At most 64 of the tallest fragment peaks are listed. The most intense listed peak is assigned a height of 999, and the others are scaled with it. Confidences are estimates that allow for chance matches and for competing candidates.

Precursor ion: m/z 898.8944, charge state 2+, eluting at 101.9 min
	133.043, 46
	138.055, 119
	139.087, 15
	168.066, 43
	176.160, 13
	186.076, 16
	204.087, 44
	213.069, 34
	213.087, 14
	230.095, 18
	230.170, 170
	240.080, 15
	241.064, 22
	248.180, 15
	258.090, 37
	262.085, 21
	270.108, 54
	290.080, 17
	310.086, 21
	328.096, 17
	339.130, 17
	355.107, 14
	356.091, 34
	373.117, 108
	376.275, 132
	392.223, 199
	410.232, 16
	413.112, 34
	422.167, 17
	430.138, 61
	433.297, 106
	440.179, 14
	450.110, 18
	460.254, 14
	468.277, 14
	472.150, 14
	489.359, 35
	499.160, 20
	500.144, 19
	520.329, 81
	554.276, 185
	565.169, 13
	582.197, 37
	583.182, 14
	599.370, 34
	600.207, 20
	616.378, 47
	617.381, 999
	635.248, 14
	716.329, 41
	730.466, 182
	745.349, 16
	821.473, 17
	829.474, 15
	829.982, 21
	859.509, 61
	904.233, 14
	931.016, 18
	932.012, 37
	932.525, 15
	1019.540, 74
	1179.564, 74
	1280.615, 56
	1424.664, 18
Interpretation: C(+57.02)PDGSTC(+57.02)C(+57.02)ELPSGK(+229.16) (prob. 99%)
Elemental formula: C68[13C]4H118N19[15N]O27S3; Error: +0.0 ppm; Share of listed intensity explained: 65%; Cleavages seen: 12 of 13; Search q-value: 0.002; Source protein: Progranulin (GRN, P28799); Position in protein: 215-228; Taxon: Homo sapiens; Order taken from the database: C1-P2
Ion assignments:
y1 +K(+229.16)	376.275
y2 +G	433.297
y3 +S	520.329
y4 +P	617.381
y5 +L	730.466
y6 +E	859.509
y7 +C(+57.02)	1019.540
y8 +C(+57.02)	1179.564
y9 +T	1280.615
y11 +GS	1424.664
b2 +C(+57.02)P	258.090
b3 +D	373.117
b4 +G	430.138
y4-18	599.370
b2-18	240.080
b3-18	355.107
b5-18	499.160
b6-18	600.207
a1	133.043
a2	230.095
int. PD	213.087
int. TC(+57.02)	262.085
int. PDG	270.108
int. C(+57.02)E	290.080
int. C(+57.02)C(+57.02)E	450.110
cleaved tag	230.170

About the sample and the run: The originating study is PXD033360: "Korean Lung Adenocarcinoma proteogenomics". Origin (species): Homo sapiens. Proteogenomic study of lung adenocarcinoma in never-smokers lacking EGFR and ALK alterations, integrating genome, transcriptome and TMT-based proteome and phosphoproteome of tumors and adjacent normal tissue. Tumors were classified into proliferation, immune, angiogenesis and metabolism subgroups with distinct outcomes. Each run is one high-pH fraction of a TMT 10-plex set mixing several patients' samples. Sample conditions: material: lung tissue; clinical group: never-smoker lung adenocarcinoma without EGFR or ALK alteration; extract: tryptic peptides, high-pH reversed-phase fraction, global proteome; fraction: 8. Peptides were generated by digestion with trypsin. Peptides were fragmented with HCD and the spectra were recorded on Q Exactive.